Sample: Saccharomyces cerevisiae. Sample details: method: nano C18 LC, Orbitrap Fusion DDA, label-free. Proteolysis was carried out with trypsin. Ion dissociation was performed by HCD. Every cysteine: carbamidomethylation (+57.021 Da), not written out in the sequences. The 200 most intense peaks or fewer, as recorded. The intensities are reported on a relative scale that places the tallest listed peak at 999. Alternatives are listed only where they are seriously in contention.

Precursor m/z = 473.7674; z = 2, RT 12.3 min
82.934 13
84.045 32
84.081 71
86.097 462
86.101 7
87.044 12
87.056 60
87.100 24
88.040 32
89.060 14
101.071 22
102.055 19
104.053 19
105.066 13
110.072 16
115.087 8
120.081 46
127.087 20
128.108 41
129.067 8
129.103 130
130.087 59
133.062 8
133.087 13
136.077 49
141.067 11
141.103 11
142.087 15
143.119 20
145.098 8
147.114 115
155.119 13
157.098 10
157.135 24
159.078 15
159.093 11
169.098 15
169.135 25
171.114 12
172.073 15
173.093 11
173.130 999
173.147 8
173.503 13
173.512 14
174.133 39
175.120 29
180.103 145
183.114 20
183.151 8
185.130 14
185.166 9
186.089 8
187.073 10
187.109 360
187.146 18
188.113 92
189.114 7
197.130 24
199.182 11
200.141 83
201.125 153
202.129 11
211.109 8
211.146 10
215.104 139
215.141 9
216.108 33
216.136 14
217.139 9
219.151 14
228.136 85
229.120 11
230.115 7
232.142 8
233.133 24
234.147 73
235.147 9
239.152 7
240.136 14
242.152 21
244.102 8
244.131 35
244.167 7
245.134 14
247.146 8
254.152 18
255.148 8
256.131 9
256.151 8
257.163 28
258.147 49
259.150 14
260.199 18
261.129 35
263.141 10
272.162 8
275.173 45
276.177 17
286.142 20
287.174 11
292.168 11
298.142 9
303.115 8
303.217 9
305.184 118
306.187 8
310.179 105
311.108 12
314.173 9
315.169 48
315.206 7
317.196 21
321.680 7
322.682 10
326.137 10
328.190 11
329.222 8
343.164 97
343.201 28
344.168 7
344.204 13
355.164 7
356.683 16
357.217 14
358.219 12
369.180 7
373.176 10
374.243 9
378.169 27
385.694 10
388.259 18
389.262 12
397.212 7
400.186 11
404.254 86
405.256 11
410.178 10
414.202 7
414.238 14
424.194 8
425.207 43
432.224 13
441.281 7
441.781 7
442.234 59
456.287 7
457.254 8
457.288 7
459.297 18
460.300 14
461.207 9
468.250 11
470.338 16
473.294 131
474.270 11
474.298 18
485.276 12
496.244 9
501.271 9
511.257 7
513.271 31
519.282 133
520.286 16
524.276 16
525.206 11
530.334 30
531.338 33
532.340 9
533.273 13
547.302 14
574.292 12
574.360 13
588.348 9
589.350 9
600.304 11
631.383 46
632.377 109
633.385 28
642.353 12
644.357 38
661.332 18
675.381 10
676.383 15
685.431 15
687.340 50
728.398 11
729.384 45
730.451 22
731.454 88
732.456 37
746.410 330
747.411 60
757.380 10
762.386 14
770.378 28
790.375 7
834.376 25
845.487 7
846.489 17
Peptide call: SINIDVASK, 0.99
Modified residues: none | Calculated monoisotopic mass: 945.5131 Da | Cleavages seen: 7 of 8 | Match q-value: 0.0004 | Protein's organism: Saccharomyces cerevisiae
Marked peaks: 84.081 -> immonium K-NH3; 86.097 -> immonium L/I; 87.056 -> immonium N; 88.040 -> immonium D; 129.103 -> y1-H2O; 130.087 -> y1-NH3; 141.067 -> AS-H2O internal; 143.119 -> VA-CO internal; 147.114 -> y1; 159.078 -> AS internal; 171.114 -> VA internal; 173.130 -> a2; 183.114 -> b2-H2O; 187.109 -> DV-CO internal; 188.113 -> DV-CO internal isotope; 189.114 -> DV-CO internal 2nd isotope; 200.141 -> IN-CO internal; 201.125 -> b2; 202.129 -> b2 isotope; 215.104 -> DV internal; 216.108 -> DV internal isotope; 216.136 -> y2-H2O; 228.136 -> IN internal; 229.120 -> ID internal; 234.147 -> y2; 240.136 -> VAS-H2O internal; 258.147 -> VAS internal; 259.150 -> VAS internal isotope; 286.142 -> DVA internal; 287.174 -> a3; 298.142 -> b3-NH3; 305.184 -> y3; 306.187 -> y3 isotope; 315.169 -> b3; 328.190 -> IDV internal; 343.164 -> NID internal; 344.168 -> NID internal isotope; 373.176 -> DVAS internal; 404.254 -> y4; 405.256 -> y4 isotope; 442.234 -> NIDV internal; 501.271 -> y5-H2O; 519.282 -> y5; 520.286 -> y5 isotope; 642.353 -> b6; 728.398 -> y7-H2O; 729.384 -> y7-NH3; 746.410 -> y7; 747.411 -> y7 isotope